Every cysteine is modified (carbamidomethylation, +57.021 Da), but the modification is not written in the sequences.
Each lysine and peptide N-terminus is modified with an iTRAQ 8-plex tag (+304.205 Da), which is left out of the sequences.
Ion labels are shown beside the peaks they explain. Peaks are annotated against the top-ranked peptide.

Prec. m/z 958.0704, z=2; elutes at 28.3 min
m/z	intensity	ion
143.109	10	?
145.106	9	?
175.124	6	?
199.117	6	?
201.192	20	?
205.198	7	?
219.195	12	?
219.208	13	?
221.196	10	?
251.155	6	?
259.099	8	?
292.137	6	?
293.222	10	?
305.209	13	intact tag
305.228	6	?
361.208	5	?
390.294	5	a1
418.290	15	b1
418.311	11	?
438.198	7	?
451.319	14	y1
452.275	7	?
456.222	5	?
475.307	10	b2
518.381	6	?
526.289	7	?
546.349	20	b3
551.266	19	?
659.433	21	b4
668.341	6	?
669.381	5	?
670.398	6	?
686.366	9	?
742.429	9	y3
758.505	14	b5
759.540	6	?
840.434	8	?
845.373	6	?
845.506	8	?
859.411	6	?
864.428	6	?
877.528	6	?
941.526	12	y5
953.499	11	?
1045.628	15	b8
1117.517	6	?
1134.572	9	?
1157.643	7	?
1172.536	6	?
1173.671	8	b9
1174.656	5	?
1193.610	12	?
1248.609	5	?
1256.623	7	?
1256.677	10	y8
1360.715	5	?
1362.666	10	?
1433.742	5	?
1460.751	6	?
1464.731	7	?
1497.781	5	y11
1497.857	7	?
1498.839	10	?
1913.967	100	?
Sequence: LGAIVSEAQYQK (99%)
Mods: only the fixed ones | Elemental formula: C72[13C]14H143N21[15N]2O25 | Monoisotopic mass: 1914.1036 Da | Intensity explained: 26% | Cleavages seen: 9 of 11 | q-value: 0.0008 | Precursor neutral mass: 1914.126 Da

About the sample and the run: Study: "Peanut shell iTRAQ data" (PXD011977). This one is from Arachis hypogaea. Experimental condition: run type: fraction series; material: shell; extract: high-pH reversed-phase peptide fraction; itraq channels: mixed treatment conditions. Peptides were produced with trypsin as the protease. Acquired on TripleTOF 5600.